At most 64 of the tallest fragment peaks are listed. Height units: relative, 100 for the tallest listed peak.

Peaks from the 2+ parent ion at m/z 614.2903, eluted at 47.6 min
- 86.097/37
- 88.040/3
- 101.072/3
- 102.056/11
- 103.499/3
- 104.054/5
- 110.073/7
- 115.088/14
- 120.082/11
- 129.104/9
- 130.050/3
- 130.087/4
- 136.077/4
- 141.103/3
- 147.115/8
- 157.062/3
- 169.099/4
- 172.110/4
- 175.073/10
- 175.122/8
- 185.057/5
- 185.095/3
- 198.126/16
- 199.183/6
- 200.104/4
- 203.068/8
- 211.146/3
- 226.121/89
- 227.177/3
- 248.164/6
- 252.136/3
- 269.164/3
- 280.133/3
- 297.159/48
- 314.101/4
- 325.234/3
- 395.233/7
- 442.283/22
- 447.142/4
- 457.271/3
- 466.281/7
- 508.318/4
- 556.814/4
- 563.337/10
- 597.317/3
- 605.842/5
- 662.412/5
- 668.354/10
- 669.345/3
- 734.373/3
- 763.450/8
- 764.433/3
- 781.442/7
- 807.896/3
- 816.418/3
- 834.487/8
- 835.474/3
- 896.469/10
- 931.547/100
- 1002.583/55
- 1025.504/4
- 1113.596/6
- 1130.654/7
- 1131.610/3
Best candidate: DSEDIC[Carbamidomethyl]LFTK - 99%
Modifications: carbamidomethylation on C6
Elemental formula: C52H82N12O20S
Bonds covered: 8 of 9
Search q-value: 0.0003
From protein: Ribosomal L1 domain-containing protein 1 (RSL1D1, O76021)
Precursor neutral mass: 1226.566 Da
Termini: one end was not made by the enzyme
Residues whose order the peaks leave open: D1-S2
Annotated peaks: y1 +K (147.12), y2 +T (248.16), y3 +F (395.23), y4 +L (508.32), y5 +C[Carbamidomethyl] (668.35), y6 +I (781.44), y7 +D (896.47), y8 +E (1025.50), b2 +DS (203.07), b4 +ED (447.14), y1-H2O (129.10), y1-NH3 (130.09), b2-H2O (185.06), b3-H2O (314.10), a1 (88.04), a2 (175.07), imm L/I (86.10), imm E (102.06), imm F (120.08)

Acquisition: Sample source (organism): Homo sapiens. Sample details: strain: HK-2; material: cells; treatment: sodium oxalate. Protease for the digest: trypsin. How were the spectra acquired? On Q Exactive, using HCD.